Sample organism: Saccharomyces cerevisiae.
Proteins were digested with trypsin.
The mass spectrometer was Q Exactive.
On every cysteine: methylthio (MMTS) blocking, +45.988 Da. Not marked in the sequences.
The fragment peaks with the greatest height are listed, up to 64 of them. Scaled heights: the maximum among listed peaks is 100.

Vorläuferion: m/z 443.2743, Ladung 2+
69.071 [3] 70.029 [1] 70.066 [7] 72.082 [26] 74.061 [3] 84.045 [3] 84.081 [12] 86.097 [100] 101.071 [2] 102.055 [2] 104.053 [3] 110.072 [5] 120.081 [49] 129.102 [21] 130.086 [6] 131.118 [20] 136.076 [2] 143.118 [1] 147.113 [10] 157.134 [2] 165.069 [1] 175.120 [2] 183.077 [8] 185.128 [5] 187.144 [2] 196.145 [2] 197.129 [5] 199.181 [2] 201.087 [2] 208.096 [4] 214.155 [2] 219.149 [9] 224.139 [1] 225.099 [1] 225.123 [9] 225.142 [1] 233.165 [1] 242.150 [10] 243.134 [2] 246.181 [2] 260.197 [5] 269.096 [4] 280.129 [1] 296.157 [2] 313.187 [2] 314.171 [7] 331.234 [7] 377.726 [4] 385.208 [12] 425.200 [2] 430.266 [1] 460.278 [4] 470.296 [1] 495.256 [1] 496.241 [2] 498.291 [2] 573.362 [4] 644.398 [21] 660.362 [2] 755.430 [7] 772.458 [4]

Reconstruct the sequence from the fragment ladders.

The precursor is at m/z 443.2743, its charge is 2+, and its neutral mass is 884.534 Da.

y series, read from the C-terminus, beginning at water plus a proton (19.018):
y1 147.113: +128.095 = K
y2 260.197: +113.084 = L/I
y3 331.234: +71.037 = A
y4 460.278: +129.044 = E
y5 573.362: +113.084 = L/I
y6 644.398: +71.036 = A
y7 772.458: +128.060 = Q
Last y -> MH+ (whole peptide): 113.08 = L/I

b series read N-terminus first; origin at a proton (1.007):
b2 242.150: +241.143 = a gap consistent with L/I + Q
b3 313.187: +71.037 = A

Peptide match LQALEAIK; calc. mass 884.533 Da. The ladders do not distinguish L from I.

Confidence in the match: 99%
Peak identities:
- y1, 147.113
- y2, 260.197
- y3, 331.234
- y4, 460.278
- y5, 573.362
- y6, 644.398
- y7, 772.458
- b2, 242.150
- b3, 313.187
- y1-H2O, 129.102
- y1-NH3, 130.086
- y7-NH3, 755.430
- y7-H2O++, 377.726
- b2-H2O, 224.139
- b2-NH3, 225.123
- a2, 214.155
- internal-AL-CO, 157.134
- internal-EA-H2O, 183.077
- internal-AL, 185.128
- internal-EA, 201.087
- internal-LE, 243.134
- internal-ALE, 314.171
- internal-ALEA, 385.208
- immonium E-H2O, 84.045
- immonium K-NH3, 84.081
- immonium L/I, 86.097
- immonium Q, 101.071
- immonium E, 102.055